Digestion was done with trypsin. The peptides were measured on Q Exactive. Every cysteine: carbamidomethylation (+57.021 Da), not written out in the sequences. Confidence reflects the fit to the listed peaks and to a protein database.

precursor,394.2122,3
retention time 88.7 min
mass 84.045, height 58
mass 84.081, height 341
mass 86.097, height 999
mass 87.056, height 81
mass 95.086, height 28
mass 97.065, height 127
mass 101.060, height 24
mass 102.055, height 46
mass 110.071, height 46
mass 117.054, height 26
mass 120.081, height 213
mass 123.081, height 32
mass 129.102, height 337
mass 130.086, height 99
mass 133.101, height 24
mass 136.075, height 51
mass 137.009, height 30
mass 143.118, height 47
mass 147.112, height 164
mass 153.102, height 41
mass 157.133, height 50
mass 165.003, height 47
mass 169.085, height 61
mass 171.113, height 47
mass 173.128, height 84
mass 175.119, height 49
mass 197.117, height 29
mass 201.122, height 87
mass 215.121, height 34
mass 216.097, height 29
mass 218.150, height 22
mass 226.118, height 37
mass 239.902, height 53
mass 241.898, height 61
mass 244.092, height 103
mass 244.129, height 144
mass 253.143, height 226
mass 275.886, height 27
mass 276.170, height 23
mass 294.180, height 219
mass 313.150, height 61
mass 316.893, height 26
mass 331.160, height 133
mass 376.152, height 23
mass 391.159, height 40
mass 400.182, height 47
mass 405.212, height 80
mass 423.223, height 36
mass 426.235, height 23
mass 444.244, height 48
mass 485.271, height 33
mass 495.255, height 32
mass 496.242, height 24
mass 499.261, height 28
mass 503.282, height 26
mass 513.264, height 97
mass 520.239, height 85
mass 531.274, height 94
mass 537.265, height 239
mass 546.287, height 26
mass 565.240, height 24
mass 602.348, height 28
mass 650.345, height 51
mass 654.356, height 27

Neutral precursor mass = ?
Using (m/z − 1.00728) × 3, the mass is 1179.615 Da.

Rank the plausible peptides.
KDSLSINEFK (99%)

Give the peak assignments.
147.11: y1+, 294.18: y2+, 423.22: y3+, 537.27: y4+, 650.35: y5+, 244.13: b2+, 331.16: b3+, 444.24: b4+, 531.27: b5+, 129.10: y1-H2O+, 130.09: y1-NH3+, 276.17: y2-H2O+, 405.21: y3-H2O+, 520.24: y4-NH3+, 226.12: b2-H2O+, 313.15: b3-H2O+, 426.24: b4-H2O+, 513.26: b5-H2O+, 503.28: a5+, 173.13: internal SL-CO, 201.12: internal SL, 216.10: internal NE-CO, 244.09: internal NE, 391.16: internal NEF, 84.05: immonium E-H2O, 84.08: immonium K-NH3, 86.10: immonium L/I, 87.06: immonium N, 102.06: immonium E, 120.08: immonium F

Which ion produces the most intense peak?
The peak at m/z 86.097 comes from immonium L/I, that is, the immonium ion of leucine or isoleucine.

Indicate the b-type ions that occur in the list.
b2, b3, b4 and b5.